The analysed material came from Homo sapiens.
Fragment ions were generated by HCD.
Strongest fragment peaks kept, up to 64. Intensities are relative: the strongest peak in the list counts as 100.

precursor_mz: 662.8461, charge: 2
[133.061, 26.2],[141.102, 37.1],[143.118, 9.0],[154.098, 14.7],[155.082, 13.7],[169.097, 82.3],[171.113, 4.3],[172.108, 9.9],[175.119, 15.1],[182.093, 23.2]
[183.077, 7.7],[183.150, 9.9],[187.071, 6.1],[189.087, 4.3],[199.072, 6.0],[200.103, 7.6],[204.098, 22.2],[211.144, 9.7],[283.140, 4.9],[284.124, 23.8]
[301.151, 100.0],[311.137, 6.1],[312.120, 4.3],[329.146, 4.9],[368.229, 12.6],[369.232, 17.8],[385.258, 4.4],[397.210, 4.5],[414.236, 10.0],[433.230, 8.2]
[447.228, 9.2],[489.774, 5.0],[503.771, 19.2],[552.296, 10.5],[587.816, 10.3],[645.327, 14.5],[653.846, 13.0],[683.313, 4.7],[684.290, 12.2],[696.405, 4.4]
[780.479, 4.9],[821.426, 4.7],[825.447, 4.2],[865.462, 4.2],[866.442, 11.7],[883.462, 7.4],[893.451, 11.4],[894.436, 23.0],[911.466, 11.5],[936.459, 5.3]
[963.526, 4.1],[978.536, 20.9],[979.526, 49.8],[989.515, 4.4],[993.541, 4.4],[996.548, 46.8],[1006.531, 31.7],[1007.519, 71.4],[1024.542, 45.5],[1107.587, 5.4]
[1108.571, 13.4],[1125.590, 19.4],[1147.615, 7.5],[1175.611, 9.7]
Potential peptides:
#1 QAESERPILPAN 99%
Modifications: none | Formula: C56H93N17O20 | Share of listed intensity explained: 83% | Protein's organism: Homo sapiens
Identified fragments:
- 133.061: y1
- 141.102: PA-CO internal
- 169.097: PA internal
- 172.108: a2
- 182.093: b2-H2O
- 183.077: b2-NH3
- 183.150: PI-CO internal
- 187.071: y2-NH3
- 200.103: b2
- 204.098: y2
- 211.144: PI internal
- 283.140: y3-H2O
- 284.124: y3-NH3
- 301.151: y3
- 311.137: b3-H2O
- 312.120: b3-NH3
- 329.146: b3
- 397.210: y4-NH3
- 414.236: y4
- 447.228: b8-H2O^2
- 489.774: y9-H2O^2
- 503.771: b9-H2O^2
- 552.296: b10-H2O^2
- 587.816: b11-H2O^2
- 653.846: precursor-H2O^2
- 683.313: b6-H2O
- 684.290: b6-NH3
- 780.479: y7
- 883.462: a8
- 893.451: b8-H2O
- 894.436: b8-NH3
- 911.466: b8
- 978.536: y9-H2O
- 979.526: y9-NH3
- 996.548: y9
- 1006.531: b9-H2O
- 1007.519: b9-NH3
- 1024.542: b9
- 1107.587: y10-H2O
- 1108.571: y10-NH3
- 1125.590: y10
- 1175.611: b11-NH3